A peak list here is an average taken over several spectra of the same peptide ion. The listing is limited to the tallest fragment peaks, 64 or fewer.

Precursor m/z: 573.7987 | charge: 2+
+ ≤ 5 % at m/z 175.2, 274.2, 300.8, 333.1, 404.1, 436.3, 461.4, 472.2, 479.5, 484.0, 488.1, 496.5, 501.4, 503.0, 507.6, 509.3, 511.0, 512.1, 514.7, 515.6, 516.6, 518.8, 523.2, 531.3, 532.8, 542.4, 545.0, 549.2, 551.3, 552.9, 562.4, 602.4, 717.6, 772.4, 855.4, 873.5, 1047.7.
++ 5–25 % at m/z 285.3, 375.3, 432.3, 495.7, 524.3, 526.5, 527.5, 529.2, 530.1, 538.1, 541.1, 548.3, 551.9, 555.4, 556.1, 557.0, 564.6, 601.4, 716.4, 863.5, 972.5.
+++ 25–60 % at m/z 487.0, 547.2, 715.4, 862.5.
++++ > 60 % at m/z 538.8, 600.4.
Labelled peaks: 175.2 = y1, 274.2 = y2, 285.3 = b3, 300.8 = y5^2, 375.3 = y3, 432.3 = b4, 487.0 = y8-18^2, 495.7 = y8^2, 524.3 = y9^2, 529.2 = b5-18, 547.2 = b5, 548.3 = b5 isotope, 600.4 = y5, 601.4 = y5 isotope, 715.4 = y6, 716.4 = y6 isotope, 772.4 = b7, 855.4 = b8-18, 862.5 = y7, 863.5 = y7 isotope, 873.5 = b8, 1047.7 = y9
Assignment: VGQFDPQTVR (very strong, 99%)
PTMs: none; Chemical formula: C50H79N15O16; Calculated mass: 1145.5829 Da; Explained intensity: 52%; Bond coverage: 8 of 9; From protein: N-acetylmuramoyl-L-alanine amidase AmiC (amiC, P63883); Location: 103-112; Protein's organism: Escherichia coli

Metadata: Sample species: Escherichia coli. MS/MS fragmentation: CID. Expect fragment mass errors of up to 0.5 m/z.